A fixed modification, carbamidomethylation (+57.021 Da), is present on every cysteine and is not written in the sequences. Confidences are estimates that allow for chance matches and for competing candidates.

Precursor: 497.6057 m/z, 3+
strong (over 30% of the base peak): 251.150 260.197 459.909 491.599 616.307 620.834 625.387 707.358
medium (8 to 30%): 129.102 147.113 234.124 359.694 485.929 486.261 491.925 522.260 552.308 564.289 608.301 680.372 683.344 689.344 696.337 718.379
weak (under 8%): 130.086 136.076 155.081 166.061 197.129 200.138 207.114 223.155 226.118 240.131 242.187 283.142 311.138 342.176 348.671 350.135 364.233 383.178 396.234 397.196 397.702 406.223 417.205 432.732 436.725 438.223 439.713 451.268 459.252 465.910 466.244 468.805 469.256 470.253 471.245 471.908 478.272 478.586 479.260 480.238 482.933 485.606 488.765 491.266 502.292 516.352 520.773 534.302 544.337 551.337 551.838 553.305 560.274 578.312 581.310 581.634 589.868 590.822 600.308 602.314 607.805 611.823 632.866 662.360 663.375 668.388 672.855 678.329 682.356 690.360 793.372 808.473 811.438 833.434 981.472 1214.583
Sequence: LHLSTQKMYELK
ID confidence: secure, 99%
Competing matches: none close
PTMs: none | Chemical formula: C67H111N17O19S | Calculated mass: 1489.7963 Da | Precursor mass error: -0.7 ppm | Matched intensity: 56%
Fragment ions: 129.10 y1-H2O | 130.09 y1-NH3 | 136.08 Imm-Y | 147.11 y1 | 223.16 a2 | 242.19 y2-H2O | 251.15 b2 | 260.20 y2 | 342.18 y5^2+ | 364.23 b3 | 397.70 y6-NH3^2+ | 406.22 y6^2+ | 451.27 b4 | 459.91 y11^3+ | 470.25 b8^2+ | 491.60 parent-H2O^3+ | 491.93 parent-NH3^3+ | 520.77 y8^2+ | 534.30 b5-H2O | 552.31 b5 | 564.29 y9^2+ | 607.81 b10-NH3^2+ | 611.82 y10-H2O^2+ | 616.31 b10^2+ | 620.83 y10^2+ | 662.36 b6-H2O | 672.86 b11^2+ | 680.37 b6 | 683.34 y5 | 808.47 b7 | 811.44 y6 | 1214.58 b10-NH3

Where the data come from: Sample conditions: run type: standard. Dissociation method: HCD. The peptides are synthetic standards.